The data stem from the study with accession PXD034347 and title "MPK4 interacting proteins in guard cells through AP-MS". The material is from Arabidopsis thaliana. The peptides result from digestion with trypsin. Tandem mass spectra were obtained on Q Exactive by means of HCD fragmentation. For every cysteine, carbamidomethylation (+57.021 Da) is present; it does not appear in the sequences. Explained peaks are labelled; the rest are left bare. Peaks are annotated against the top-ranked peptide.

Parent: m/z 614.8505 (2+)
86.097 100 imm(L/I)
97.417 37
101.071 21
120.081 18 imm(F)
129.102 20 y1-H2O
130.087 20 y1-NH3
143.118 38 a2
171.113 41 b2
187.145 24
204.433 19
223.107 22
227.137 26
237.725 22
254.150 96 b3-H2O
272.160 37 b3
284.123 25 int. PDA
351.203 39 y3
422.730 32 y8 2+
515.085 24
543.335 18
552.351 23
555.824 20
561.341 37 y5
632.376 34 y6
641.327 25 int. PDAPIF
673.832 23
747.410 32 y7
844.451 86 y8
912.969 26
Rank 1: GITLPDAPIFGK (99%)
Chemical formula: C58H93N13O16
Backbone bonds with an ion: 7 of 11
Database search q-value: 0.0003
Measured neutral mass: 1227.686 Da
Order not shown by the fragments: G1-I2, P8-I9, F10-K12